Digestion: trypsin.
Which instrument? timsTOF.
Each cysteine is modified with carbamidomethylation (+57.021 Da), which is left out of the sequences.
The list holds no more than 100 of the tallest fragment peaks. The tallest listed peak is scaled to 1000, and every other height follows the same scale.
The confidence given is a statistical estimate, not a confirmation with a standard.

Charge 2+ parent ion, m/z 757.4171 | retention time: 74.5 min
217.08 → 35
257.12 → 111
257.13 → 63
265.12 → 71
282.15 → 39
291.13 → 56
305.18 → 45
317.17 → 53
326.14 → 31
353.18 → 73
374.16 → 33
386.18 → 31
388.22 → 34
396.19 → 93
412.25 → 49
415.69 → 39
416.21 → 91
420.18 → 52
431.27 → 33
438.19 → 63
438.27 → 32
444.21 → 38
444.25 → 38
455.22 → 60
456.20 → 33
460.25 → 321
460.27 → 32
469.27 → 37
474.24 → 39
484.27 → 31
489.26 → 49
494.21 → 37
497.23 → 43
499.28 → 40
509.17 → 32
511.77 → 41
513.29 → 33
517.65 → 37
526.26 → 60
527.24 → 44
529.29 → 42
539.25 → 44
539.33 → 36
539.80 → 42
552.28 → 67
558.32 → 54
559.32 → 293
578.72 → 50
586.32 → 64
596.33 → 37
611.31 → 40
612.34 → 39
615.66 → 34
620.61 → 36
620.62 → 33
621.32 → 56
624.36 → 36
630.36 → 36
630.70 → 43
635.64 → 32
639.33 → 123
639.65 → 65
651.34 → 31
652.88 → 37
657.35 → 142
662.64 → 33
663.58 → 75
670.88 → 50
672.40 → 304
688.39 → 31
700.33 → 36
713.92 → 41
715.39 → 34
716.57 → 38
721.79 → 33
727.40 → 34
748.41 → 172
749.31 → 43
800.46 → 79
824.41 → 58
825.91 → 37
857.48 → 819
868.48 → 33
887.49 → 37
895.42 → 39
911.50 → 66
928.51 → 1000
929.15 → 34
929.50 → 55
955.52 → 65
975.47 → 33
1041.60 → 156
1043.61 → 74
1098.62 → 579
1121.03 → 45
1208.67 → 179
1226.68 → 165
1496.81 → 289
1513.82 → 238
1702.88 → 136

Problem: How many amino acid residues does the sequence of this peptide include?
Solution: 15 residues.

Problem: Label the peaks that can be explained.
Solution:
928.51	y9
857.48	y8
1098.62	y11
460.25	y4
672.40	y6
559.32	y5
1513.82	precursor
1208.67	y12-H2O
748.41	precursor-H2O 2+
1226.68	y12
1041.60	y10
657.35	b7
257.12	AGQ internal
416.21	b4
800.46	y7
911.50	y9-NH3
955.52	b10
586.32	b6
455.22	b5-H2O
824.41	b9-H2O
412.25	LQGL internal
388.22	a4

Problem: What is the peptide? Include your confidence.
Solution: SSLQGLAGQIVGEVR, probability 0.99